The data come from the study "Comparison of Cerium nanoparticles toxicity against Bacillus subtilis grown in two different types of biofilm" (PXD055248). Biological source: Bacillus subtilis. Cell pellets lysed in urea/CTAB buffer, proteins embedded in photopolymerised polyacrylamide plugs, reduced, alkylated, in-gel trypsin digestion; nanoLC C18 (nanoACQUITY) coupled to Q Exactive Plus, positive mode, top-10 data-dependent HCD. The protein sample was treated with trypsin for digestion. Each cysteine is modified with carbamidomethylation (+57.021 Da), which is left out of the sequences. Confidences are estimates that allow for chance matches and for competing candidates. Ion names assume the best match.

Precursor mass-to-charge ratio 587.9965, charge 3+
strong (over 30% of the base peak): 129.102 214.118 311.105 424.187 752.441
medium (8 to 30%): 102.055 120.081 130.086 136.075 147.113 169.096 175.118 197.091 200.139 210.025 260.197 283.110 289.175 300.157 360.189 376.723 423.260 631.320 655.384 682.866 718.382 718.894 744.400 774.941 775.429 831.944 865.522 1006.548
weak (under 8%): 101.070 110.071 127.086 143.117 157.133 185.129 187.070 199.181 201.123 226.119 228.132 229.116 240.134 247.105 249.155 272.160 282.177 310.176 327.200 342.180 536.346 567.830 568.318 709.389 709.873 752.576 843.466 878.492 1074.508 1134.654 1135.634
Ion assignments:
mz,ion
147.113,y1 +K
260.197,y2 +L
423.260,y3 +Y
536.346,y4 +L
878.492,y7 +DQV
1006.548,y8 +Q
1134.654,y9 +K
567.830,y9++
682.866,y11++ +TQ(deam)
718.382,y12++ +A
774.941,y13++ +I
831.944,y14++ +N
214.118,b2 +VN
327.200,b3 +I
129.102,y1-H2O
130.086,y1-NH3
709.389,y12-H2O++
709.873,y12-NH3++
197.091,b2-NH3
310.176,b3-NH3
101.070,Imm-Q
136.075,Imm-Y
First choice: VNIATQ(deam)KQDQVLYLK (good, 90%) or VNIATQKQ(deam)DQVLYLK (speculative, 5%)
These differ only in where the modification sits.
Modifications: deamidation on Q6
Elemental formula: C79H132N20O25
Theoretical neutral mass: 1760.9673 Da
Explained intensity: 38%
Cleavages seen: 11 of 14